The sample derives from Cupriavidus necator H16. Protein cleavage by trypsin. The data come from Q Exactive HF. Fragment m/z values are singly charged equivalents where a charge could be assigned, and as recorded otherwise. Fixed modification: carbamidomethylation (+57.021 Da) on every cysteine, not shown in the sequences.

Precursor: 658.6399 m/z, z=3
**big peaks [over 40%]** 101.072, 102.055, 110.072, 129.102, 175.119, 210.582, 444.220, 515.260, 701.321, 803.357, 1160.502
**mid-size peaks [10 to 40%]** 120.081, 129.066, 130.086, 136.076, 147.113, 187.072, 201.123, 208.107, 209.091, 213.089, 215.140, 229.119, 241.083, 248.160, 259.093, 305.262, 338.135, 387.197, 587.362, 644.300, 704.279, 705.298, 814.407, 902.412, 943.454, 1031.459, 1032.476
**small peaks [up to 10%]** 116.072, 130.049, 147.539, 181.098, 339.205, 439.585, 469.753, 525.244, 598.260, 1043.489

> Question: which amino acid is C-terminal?
Arginine, R.

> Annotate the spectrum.
175.119 = y1 +R; 387.197 = y3 +PD; 444.220 = y4 +G; 515.260 = y5 +A; 644.300 = y6 +E; 701.321 = y7 +G; 814.407 = y8 +I; 943.454 = y9 +E; 704.279 = b6; 803.357 = b7 +V; 902.412 = b8 +V; 1031.459 = b9 +E; 1160.502 = b10 +E; 101.072 = internal AG-CO; 129.066 = internal AG; 187.072 = internal GE; 201.123 = internal EV-CO; 213.089 = internal PD; 229.119 = internal EV; 241.083 = internal EE-H2O; 259.093 = internal EE; 102.055 = E immonium

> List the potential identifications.
1) STDRDEVVEEIGEAGPDR (0.99)

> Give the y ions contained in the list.
y1, y3, y4, y5, y6, y7, y8 and y9.